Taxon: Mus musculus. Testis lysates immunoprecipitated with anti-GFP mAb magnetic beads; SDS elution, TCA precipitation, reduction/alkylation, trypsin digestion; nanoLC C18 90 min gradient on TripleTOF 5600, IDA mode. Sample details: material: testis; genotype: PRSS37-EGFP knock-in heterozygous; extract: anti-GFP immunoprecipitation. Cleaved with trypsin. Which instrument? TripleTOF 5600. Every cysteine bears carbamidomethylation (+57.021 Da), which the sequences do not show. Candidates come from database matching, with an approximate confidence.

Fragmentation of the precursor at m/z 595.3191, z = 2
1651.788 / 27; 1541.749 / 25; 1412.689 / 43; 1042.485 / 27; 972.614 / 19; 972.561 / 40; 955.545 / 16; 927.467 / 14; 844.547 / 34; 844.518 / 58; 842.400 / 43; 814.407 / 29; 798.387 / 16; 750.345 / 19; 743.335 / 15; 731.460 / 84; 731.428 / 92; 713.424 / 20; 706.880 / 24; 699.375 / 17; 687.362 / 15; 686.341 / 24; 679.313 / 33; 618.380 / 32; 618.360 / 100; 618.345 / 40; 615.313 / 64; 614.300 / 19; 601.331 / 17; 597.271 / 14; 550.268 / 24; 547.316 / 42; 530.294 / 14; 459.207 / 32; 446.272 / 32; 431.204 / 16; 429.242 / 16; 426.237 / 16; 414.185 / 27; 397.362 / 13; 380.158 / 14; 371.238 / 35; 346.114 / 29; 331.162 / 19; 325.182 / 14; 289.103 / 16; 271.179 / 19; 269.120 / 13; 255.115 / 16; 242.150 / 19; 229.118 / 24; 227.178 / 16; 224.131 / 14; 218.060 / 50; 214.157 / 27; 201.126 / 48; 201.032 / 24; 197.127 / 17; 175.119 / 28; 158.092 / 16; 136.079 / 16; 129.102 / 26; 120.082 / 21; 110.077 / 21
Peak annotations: 158.09 = y1-NH3, 175.12 = y1, 218.06 = b2, 271.18 = y2-NH3, 331.16 = int ATGT, 346.11 = b3, 371.24 = y3-H2O, 429.24 = y4-NH3, 431.20 = a4, 446.27 = y4, 459.21 = b4, 530.29 = y5-NH3, 547.32 = y5, 601.33 = y6-NH3, 618.36 = y6, 713.42 = y7-H2O, 731.43 = y7, 844.52 = y8, 955.55 = y9-NH3
Peptide call: GCQLIATGTLR (prob. 0.99)
Elemental formula: C49H88N16O16S
Calculated monoisotopic mass: 1188.6285 Da
Mass error: -4.1 ppm
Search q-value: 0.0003
Taxon: Mus musculus
Residues whose order the peaks leave open: G1-C2, G8-L10